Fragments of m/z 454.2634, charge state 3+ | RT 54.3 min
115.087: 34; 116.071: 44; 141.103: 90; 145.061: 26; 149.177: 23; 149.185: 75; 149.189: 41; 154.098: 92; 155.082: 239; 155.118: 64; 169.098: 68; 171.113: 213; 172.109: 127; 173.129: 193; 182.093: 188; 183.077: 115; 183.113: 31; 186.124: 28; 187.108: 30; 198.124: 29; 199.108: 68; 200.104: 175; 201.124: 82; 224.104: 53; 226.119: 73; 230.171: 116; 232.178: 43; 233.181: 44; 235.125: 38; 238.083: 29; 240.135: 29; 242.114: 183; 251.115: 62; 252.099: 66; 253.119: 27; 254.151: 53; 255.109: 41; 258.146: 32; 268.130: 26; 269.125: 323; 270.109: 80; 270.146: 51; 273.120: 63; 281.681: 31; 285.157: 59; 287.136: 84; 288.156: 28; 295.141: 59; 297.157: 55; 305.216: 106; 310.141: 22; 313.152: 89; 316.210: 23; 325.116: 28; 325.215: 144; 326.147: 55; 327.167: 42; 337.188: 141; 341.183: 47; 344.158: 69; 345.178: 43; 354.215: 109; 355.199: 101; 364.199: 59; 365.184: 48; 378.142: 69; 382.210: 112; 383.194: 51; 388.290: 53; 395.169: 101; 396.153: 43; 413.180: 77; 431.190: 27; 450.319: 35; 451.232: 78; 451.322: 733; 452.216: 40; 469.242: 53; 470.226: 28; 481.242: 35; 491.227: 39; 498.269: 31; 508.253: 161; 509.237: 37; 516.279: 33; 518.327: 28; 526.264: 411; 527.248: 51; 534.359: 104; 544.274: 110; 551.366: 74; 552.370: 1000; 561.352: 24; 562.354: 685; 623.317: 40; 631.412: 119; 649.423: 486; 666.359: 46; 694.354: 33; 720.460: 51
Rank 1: QASISGPAPTK[TMTpro], probability 0.99
Elemental formula: C53[13C]7H102N14[15N]2O19 | Error: +0.1 ppm | Matched intensity: 64% | Cleavages seen: 7 of 10 | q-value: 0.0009 | Protein match: Synapsin-1 (Syn1, O88935) | Neutral mass: 1359.768 Da
Peak identities:
y1	451.32
y2	552.37
y3	649.42
y3++	325.22
y4	720.46
b2	200.10
b3	287.14
b6	544.27
y2-H2O	534.36
y3-H2O	631.41
y3-H2O++	316.21
b2-H2O	182.09
b2-NH3	183.08
b3-H2O	269.13
b3-NH3	270.11
b4-H2O	382.21
b4-NH3	383.19
b5-H2O	469.24
b5-NH3	470.23
b6-H2O	526.26
b6-NH3	527.25
b7-H2O	623.32
b8-H2O	694.35
a2	172.11
a6	516.28
int. PA-CO	141.10
int. SG	145.06
int. GP	155.08
int. PA	169.10
int. PT-CO	171.11
int. SI-CO	173.13
int. SI-H2O	183.11
int. PT	199.11
int. SI	201.12
int. SGP-H2O	224.10
int. GPA	226.12
int. ISG-H2O	240.14
int. SGP	242.11
int. ISG	258.15
int. APT	270.15
int. SIS	288.16
int. SGPA	313.15
int. SISG	345.18
int. ISGP	355.20
cleaved tag	305.22

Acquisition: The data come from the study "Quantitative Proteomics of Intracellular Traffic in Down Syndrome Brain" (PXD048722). Source organism: Mus musculus. Sample details: strain: Ts65Dn x B6C3F1 offspring; material: cerebral cortex synaptic fraction; extract: Triton-insoluble synaptic fraction. Proteins were proteolysed with trypsin. Instrument | Orbitrap Fusion.